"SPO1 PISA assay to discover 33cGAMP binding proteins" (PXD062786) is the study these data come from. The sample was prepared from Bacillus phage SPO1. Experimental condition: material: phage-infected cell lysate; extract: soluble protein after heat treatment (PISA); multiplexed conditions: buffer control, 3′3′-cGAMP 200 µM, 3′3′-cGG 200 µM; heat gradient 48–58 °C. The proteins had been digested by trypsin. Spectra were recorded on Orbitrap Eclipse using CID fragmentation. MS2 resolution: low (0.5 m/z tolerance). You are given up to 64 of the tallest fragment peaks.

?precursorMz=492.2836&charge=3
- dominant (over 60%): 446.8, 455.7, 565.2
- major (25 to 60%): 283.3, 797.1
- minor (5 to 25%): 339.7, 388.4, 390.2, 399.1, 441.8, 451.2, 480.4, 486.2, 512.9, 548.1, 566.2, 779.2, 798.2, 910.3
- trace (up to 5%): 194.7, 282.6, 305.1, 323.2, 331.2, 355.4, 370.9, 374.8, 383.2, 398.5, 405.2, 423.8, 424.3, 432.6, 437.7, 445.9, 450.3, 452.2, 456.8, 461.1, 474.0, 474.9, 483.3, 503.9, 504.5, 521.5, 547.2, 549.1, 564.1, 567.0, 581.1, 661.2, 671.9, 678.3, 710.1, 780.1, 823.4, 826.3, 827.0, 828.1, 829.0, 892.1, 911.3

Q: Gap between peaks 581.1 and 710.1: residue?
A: With a residue mass of 129.0, glutamate (E) matches the gap of 129.0.

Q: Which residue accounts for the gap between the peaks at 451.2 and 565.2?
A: The residue matching the gap of 114.0 is asparagine (N), residue mass 114.0.

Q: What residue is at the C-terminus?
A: Lysine, i.e. K.

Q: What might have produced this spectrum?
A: [TMTpro]-FEESINK[TMTpro]
Assignment confidence: 99%

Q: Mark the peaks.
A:
- y2, 565.2
- b5-H2O++, 446.8
- b5++, 455.7
- y2++, 283.3
- b4, 797.1
- y1, 451.2
- b6++, 512.9
- b4-H2O, 779.2
- parent-H2O+++, 486.2
- y3++, 339.7
- y2 iso1, 566.2
- b4-H2O++, 390.2
- b5, 910.3
- b4++, 399.1
- y2-NH3, 548.1
- b4 iso1, 798.2
- b3, 710.1
- b5 iso1, 911.3
- y4++, 383.2
- b4-H2O iso1, 780.1
- b2, 581.1
- y2-NH3 iso1, 549.1

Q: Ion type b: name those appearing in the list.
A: b2, b3, b4, b5 and b6.

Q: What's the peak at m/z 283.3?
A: The ion at m/z 283.3 is y2++, corresponding to the last 2 residues (NK), charge 2+.